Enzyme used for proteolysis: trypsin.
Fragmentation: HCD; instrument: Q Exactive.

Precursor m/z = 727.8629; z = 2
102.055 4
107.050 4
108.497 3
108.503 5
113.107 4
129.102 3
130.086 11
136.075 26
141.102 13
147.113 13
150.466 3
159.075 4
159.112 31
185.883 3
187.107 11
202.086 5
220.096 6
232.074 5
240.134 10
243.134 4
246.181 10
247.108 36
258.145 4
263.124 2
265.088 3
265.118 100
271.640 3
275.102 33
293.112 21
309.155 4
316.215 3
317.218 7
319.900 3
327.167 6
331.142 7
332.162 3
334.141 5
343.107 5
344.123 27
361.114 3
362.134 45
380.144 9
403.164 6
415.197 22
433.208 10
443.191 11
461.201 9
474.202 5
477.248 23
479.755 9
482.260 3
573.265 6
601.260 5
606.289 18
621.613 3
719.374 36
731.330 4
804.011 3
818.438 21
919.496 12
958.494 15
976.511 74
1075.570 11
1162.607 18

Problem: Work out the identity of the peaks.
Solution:
147.113	y1
246.181	y2
317.218	y3
477.248	y4
606.289	y5
719.374	y6
818.438	y7
919.496	y8
976.511	y9
1075.570	y10
1162.607	y11
293.112	b2
380.144	b3
129.102	y1-H2O
130.086	y1-NH3
958.494	y9-H2O
479.755	y9-H2O++
275.102	b2-H2O
362.134	b3-H2O
461.201	b4-H2O
102.055	a1
265.118	a2
159.075	GT internal
159.112	SV-CO internal
187.107	SV internal
232.074	C[Carbamidomethyl]A internal
240.134	VGT-H2O internal
243.134	LE internal
258.145	VGT internal
331.142	C[Carbamidomethyl]AV internal
343.107	EC[Carbamidomethyl]A-H2O internal
361.114	EC[Carbamidomethyl]A internal
403.164	LEC[Carbamidomethyl] internal
474.202	LEC[Carbamidomethyl]A internal
136.075	immonium Y

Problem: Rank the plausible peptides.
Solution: EYSVGTVLEC[Carbamidomethyl]AVK
Assignment confidence: high

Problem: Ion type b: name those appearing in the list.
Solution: b2 and b3.

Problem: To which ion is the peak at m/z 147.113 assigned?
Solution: m/z 147.113, ion y1, the last residue (K), charge 1+.